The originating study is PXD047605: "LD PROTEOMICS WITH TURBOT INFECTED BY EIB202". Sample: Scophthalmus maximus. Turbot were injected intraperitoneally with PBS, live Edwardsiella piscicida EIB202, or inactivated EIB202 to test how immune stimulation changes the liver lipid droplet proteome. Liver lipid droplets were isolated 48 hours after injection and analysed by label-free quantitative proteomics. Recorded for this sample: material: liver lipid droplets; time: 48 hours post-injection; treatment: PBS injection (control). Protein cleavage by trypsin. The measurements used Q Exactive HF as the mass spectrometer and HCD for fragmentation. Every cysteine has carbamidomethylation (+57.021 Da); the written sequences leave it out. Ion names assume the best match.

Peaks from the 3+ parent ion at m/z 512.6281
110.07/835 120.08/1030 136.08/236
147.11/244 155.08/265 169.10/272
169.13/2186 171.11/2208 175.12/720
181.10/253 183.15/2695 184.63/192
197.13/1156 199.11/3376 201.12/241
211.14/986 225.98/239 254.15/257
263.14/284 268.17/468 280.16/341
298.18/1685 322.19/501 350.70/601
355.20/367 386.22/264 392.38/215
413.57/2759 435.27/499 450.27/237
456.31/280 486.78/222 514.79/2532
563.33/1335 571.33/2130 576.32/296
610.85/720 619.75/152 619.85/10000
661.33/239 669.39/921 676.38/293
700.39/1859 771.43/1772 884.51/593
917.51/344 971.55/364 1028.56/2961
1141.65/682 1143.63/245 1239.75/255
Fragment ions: y1 +R 175.12; y2 +F 322.19; y3 +I 435.27; y4 +Q 563.33; y5 +H 700.39; y5++ 350.70; y6 +A 771.43; y6++ 386.22; y7 +L 884.51; y8 +S 971.55; y9 +G 1028.56; y9++ 514.79; y10 +L 1141.65; y10++ 571.33; y11++ +P 619.85; y11+++ 413.57; y12++ +V 669.39; b2 +TP 199.11; b3 +V 298.18; y11-H2O++ 610.85; b2-H2O 181.10; b3-H2O 280.16; a2 171.11; int PV-CO 169.13; int PL-CO 183.15; int PV 197.13; int SL 201.12; int PL 211.14; int PLG 268.17; int PLGS 355.20; imm(H) 110.07; imm(F) 120.08
Proposed peptide: TPVPLGSLAHQIFR (very high, 99%)
Elemental formula: C71H114N20O18
Calculated monoisotopic mass: 1534.8620 Da
Precursor error: +0.3 ppm
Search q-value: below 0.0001
Residues whose order the peaks leave open: T1-P2